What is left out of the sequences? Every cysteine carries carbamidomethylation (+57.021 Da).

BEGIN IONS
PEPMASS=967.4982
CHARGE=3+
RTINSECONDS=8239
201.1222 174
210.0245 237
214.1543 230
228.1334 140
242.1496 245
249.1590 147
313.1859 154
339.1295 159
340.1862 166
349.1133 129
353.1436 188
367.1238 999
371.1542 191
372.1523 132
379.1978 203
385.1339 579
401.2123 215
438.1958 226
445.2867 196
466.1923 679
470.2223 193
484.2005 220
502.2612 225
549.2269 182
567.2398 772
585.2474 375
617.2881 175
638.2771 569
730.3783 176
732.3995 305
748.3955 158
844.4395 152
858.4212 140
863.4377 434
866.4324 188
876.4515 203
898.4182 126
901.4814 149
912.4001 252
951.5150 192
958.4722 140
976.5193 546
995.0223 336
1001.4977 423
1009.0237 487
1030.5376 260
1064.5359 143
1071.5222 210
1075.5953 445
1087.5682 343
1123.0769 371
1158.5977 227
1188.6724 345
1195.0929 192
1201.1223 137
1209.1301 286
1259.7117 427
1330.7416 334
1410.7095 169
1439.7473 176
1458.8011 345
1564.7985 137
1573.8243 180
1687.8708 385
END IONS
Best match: QLATVNEQPLQNGFEELIQWTKEGK
Certainty: 90%
Mods: none | Chemical formula: C129H202N34O42 | Precursor error: +0.4 ppm | Backbone bonds with an ion: 6 of 24 | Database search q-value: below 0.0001 | Protein match: Small ribosomal subunit protein mS31 (MRPS31, Q92665) | Location: 285-309 | Residues the ladder does not order: Q1-L2, T4-Q8, P9-N12, G13-I18, W20-K25
Marked peaks: a2 at 214.1543, b2 at 242.1496, b3 at 313.1859, y6-H2O at 730.3783, y6 at 748.3955, y22+++ at 863.4377, b8-H2O at 866.4324, y7 at 876.4515, y17++ at 1009.0237, y18-NH3++ at 1064.5359, y13 at 1564.7985

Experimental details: Species in the dataset: Homo sapiens and Mus musculus. Proteins were cut into peptides with trypsin. Analysis was carried out on Q Exactive.